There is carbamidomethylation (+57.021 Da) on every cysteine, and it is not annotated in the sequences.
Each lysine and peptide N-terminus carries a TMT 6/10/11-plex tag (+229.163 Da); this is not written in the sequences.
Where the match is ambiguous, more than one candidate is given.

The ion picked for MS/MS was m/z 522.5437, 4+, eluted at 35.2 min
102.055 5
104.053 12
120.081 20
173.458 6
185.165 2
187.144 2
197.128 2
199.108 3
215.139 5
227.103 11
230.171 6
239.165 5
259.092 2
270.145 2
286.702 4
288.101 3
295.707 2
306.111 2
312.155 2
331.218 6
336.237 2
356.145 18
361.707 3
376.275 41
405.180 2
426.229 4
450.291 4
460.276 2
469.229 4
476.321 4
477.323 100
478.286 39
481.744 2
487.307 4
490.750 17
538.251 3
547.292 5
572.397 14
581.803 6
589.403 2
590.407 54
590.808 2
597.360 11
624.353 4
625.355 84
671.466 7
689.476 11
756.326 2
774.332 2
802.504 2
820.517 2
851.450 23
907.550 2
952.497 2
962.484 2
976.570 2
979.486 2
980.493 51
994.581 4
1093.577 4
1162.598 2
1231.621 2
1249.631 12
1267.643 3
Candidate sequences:
1. TFFPEEISSMVLTK	99%
Formula: C91[13C]8H157N17[15N]2O27S | Precursor error: +1.5 ppm | Intensity explained: 88% | Protein match: Heat shock-related 70 kDa protein 2 (HSPA2, P54652) | Residues: 114-127 | Species: Homo sapiens
Matched peaks:
102.055 5 immonium E
104.053 12 immonium M
120.081 20 immonium F
173.458 6 ?
185.165 2 ?
187.144 2 internal-LT-CO
197.128 2 internal-LT-H2O
199.108 3 internal-PE-CO
215.139 5 internal-LT
227.103 11 internal-PE
230.171 6 tag ion
239.165 5 y2++
259.092 2 internal-EE
270.145 2 ?
286.702 4 y3-H2O++
288.101 3 internal-SSM-H2O
295.707 2 y3++
306.111 2 internal-SSM
312.155 2 ?
331.218 6 b1
336.237 2 y4-H2O++
356.145 18 internal-PEE
361.707 3 ?
376.275 41 y1
405.180 2 internal-SSMV
426.229 4 ?
450.291 4 a2
460.276 2 b2-H2O
469.229 4 internal-PEEI
476.321 4 ?
477.323 100 y2
478.286 39 b2
481.744 2 ?
487.307 4 ?
490.750 17 ?
538.251 3 ?
547.292 5 ?
572.397 14 y3-H2O
581.803 6 ?
589.403 2 ?
590.407 54 y3
590.808 2 ?
597.360 11 a3
624.353 4 ?
625.355 84 b3
671.466 7 y4-H2O
689.476 11 y4
756.326 2 ?
774.332 2 ?
802.504 2 y5-H2O
820.517 2 y5
851.450 23 b5
907.550 2 y6
952.497 2 a6
962.484 2 b6-H2O
976.570 2 y7-H2O
979.486 2 ?
980.493 51 b6
994.581 4 y7
1093.577 4 b7
1162.598 2 b8-H2O
1231.621 2 ?
1249.631 12 b9-H2O
1267.643 3 b9

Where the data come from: The sample derives from Homo sapiens. Digestion: trypsin. Fragmentation: HCD; instrument: Orbitrap Fusion.